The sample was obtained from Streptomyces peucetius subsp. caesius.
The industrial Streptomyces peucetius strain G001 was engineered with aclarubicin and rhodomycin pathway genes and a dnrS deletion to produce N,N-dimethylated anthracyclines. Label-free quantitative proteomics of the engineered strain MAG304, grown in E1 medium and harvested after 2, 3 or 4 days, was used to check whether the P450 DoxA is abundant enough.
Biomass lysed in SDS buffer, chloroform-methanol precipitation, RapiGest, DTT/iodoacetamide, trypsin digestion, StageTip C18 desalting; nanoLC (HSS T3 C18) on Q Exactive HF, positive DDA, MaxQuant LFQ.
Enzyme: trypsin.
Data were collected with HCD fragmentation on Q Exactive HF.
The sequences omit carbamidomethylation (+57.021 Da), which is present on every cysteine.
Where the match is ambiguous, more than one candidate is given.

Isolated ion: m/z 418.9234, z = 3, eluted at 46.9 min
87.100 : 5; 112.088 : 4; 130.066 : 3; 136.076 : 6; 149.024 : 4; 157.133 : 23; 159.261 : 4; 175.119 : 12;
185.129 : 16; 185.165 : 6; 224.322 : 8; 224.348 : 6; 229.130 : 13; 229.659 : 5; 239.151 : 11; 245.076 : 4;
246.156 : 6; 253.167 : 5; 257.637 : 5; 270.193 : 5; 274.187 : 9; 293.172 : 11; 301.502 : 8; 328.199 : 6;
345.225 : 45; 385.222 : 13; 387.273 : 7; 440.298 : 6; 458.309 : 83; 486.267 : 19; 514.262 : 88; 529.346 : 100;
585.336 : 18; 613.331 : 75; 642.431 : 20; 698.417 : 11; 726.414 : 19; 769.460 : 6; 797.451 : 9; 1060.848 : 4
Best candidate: IRDEVLALVRA (prob. 0.99)
Mods: none; Elemental formula: C55H99N17O16; Calculated mass: 1253.7456 Da; Matched intensity: 86%; Bonds covered: 8 of 10; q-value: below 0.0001; Source protein: Phosphomannomutase/phosphoglucomutase (OGH68_13780, A0ABY6I626); Residues the ladder does not order: I1-R2, R10-A11
Peak labels:
* 529.346 = y5
* 514.262 = b4
* 458.309 = y4
* 613.331 = b5
* 345.225 = y3
* 157.133 = LA-CO internal
* 642.431 = y6
* 726.414 = b6
* 486.267 = a4
* 585.336 = a5
* 185.129 = LA internal
* 229.130 = y2-NH3
* 385.222 = b3
* 698.417 = a6
* 797.451 = b7
* 769.460 = a7
* 440.298 = y4-H2O
* 246.156 = y2
* 328.199 = y3-NH3
* 253.167 = b2-NH3
* 229.659 = y4++
* 257.637 = b4++
* 270.193 = b2
* 112.088 = imm. R-NH3
* 245.076 = DE internal